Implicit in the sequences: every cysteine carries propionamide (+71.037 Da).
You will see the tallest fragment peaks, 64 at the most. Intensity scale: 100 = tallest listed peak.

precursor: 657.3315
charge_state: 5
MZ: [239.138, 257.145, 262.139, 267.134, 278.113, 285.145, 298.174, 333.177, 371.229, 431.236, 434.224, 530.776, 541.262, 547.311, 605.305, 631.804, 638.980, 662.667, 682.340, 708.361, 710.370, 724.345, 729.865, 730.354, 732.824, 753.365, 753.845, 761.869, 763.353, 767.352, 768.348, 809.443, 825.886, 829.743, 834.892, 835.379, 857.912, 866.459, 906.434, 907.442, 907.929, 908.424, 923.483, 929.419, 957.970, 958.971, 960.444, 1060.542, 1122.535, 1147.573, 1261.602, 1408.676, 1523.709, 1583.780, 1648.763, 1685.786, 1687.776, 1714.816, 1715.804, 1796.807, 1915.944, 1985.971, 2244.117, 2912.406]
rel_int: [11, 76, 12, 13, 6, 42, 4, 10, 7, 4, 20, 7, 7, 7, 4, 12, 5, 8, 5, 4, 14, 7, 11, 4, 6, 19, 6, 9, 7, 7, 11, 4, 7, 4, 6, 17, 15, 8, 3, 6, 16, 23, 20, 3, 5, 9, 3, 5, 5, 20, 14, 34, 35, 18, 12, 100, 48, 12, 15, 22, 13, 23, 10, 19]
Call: SGILPVTQDESGLATVMGHEVSHALANHGAQR [0.90]
Modified residues: none; Mass error: -0.0 ppm; Intensity explained: 15%; Cleavages seen: 9 of 31; Measured neutral mass: 3281.621 Da; Peptide ends: one end was not made by the enzyme; Stretches of unproven order: S1-L4, P5-L13, G18-A24, L25-A26, N27-H28, G29-R32
Peak labels: 431.236 is y4 | 682.340 is y6 | 866.459 is y8 | 1583.780 is y15 | 1714.816 is y16 | 857.912 is y16++ | 907.442 is y17++ | 605.305 is y17+++ | 957.970 is y18++ | 638.980 is y18+++ | 1985.971 is y19 | 662.667 is y19+++ | 2912.406 is y28 | 371.229 is b4

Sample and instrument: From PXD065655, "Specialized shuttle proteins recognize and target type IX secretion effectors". Sampled organism(s): Flavobacterium johnsoniae. Sample details: strain: CJ1827 (streptomycin-resistant derivative of ATCC 17061); material: cell lysate; medium: Casitone Yeast Extract (CYE); extract: anti-GFP co-immunoprecipitation after DSSO cross-linking. For digestion, trypsin was used. Spectra from Q Exactive Plus. These are deconvoluted peaks, so an ion of higher charge, the precursor included, can appear at its 1+ m/z.